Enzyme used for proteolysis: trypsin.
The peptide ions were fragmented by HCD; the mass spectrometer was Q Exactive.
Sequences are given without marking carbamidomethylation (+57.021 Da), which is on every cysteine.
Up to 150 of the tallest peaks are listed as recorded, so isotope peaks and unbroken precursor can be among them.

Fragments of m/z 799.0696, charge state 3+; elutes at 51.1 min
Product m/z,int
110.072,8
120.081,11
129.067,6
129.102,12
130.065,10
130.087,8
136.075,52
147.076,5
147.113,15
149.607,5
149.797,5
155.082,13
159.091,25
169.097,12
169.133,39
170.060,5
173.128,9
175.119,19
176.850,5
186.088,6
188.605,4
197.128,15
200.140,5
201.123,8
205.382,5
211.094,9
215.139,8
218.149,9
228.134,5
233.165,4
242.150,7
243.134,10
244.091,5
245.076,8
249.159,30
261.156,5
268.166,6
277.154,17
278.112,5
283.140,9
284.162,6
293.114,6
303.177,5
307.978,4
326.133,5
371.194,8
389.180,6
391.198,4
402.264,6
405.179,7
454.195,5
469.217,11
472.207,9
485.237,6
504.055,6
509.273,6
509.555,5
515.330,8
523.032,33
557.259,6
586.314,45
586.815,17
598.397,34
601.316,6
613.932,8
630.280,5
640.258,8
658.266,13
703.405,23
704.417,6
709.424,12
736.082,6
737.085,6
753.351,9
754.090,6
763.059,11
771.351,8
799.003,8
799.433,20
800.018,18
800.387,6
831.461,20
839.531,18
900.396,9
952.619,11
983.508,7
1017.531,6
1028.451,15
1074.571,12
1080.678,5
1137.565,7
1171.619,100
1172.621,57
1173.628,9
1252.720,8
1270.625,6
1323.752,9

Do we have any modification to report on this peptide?
No, nothing to report.

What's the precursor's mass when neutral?
Using (m/z − 1.00728) × 3, the mass is 2394.187 Da.

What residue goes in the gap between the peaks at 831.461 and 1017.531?
The distance between the peaks is 186.070, which fits the residue mass of tryptophan (W), 186.079.

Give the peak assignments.
y(1) at 175.119; y(2) at 303.177; y(4) at 515.330; y(6) at 703.405; y(7) at 831.461; y(8) at 1017.531; y(8)^2+ at 509.273; y(9) at 1074.571; y(10) at 1171.619; y(10)^2+ at 586.314; b(2) at 245.076; b(4) at 472.207; b(6) at 658.266; b(7) at 771.351; b(8) at 900.396; b(9) at 1028.451; b(3)-18 at 326.133; b(4)-18 at 454.195; b(6)-18 at 640.258; b(7)-18 at 753.351; int(LEQ) at 371.194; int(PGWQ) at 469.217; Imm-W at 159.091; y(10)^2+ isotope at 586.815; y(10) isotope at 1172.621; y(10) 2nd isotope at 1173.628

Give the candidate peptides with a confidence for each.
EDVQGELEQPVPGWQSTLVQR, probability 99%